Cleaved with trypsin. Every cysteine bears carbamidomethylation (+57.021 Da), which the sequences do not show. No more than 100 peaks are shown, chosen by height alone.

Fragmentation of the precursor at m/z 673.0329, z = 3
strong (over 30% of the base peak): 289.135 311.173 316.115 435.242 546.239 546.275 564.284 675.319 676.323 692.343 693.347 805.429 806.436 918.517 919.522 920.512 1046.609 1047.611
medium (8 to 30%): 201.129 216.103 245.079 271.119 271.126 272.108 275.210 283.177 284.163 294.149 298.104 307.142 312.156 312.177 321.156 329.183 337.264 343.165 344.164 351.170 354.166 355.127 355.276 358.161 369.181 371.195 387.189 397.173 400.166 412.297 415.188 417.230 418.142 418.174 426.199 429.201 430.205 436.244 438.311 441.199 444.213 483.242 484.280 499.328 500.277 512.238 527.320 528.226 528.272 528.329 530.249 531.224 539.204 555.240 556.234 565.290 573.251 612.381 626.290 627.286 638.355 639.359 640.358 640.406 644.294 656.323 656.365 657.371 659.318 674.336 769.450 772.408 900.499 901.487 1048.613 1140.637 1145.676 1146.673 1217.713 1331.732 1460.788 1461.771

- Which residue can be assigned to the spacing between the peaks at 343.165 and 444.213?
  The spacing of 101.048 matches threonine (T), whose residue mass is 101.048.

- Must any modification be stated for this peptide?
  None.

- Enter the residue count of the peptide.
  The peptide has 17 residues.

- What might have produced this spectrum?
  DINTIEDAVKLLQECKK
Confidence: 99%

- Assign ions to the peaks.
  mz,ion
275.21,y2
435.24,y3
564.28,y4
692.34,y5
805.43,y6
918.52,y7
1046.61,y8
1145.68,y9
1331.73,y11
1460.79,y12
343.17,b3
444.21,b4
417.23,y3-H2O
546.28,y4-H2O
675.32,y5-NH3
900.50,y7-H2O
901.49,y7-NH3
426.20,b4-H2O
298.10,internal EDA-H2O
311.17,internal INT-H2O
316.12,internal EDA
329.18,internal INT
355.28,internal KLL
358.16,internal IED
371.20,internal LQE
412.30,internal AVKL
415.19,internal EDAV
418.14,internal QEC
429.20,internal IEDA
484.28,internal LLQE
531.22,internal LQEC
546.24,internal QECK
312.18,internal INT-H2O isotope
430.21,internal IEDA isotope
436.24,y3 isotope
565.29,y4 isotope
676.32,y5-NH3 isotope
693.35,y5 isotope
806.44,y6 isotope
919.52,y7 isotope
1047.61,y8 isotope
1048.61,y8 2nd isotope
1146.67,y9 isotope

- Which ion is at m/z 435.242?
  The annotation at m/z 435.242 is y3, which stands for the last 3 residues (CKK), charge 1+.

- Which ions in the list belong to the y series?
  y2, y3, y4, y5, y6, y7, y8, y9, y11 and y12.

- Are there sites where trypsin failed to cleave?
  2 altogether: after K10 and K16.